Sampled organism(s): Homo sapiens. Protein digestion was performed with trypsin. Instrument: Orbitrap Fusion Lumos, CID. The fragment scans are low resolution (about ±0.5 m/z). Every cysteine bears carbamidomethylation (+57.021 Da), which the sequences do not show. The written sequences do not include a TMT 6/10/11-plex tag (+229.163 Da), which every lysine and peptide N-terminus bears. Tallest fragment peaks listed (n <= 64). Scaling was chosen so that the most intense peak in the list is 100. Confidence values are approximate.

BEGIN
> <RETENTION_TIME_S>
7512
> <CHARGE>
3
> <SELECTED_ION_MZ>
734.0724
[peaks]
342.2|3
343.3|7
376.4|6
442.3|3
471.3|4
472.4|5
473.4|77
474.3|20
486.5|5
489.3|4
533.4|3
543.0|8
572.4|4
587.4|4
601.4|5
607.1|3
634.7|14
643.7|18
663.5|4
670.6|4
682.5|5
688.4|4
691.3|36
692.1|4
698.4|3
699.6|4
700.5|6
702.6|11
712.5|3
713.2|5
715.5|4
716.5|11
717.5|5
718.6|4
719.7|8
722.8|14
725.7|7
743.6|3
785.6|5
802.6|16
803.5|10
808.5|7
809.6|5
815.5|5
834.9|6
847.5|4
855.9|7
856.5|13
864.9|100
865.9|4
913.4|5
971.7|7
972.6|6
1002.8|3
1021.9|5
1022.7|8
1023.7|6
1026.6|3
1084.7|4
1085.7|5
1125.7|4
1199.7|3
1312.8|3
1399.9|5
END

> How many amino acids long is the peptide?
The peptide is 15 residues long.

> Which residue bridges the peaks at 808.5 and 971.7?
Gap of 163.2 observed, consistent with residue mass 163.1 for tyrosine (Y).

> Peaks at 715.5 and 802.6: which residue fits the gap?
The gap comes to 87.1. The residue that fits is serine (S), residue mass 87.0.

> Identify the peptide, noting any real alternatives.
* SQYSLYLNSISNQPK, 0.99

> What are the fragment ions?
{"376.4": "y1", "473.4": "y2", "474.3": "y2+i", "543.0": "b7^2", "601.4": "y3", "634.7": "b9-H2O^2", "643.7": "b9^2", "691.3": "b10-H2O^2", "715.5": "y4", "743.6": "b11^2", "802.6": "y5", "803.5": "y5+i", "808.5": "b5", "809.6": "b5+i", "864.9": "b13^2", "971.7": "b6", "1002.8": "y7", "1084.7": "b7"}

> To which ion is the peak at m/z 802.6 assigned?
The m/z 802.6 peak is y5, meaning the last 5 residues (SNQPK), charge 1+.

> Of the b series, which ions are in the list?
b5, b6, b7, b9, b11 and b13.

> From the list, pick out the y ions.
y1, y2, y3, y4, y5 and y7.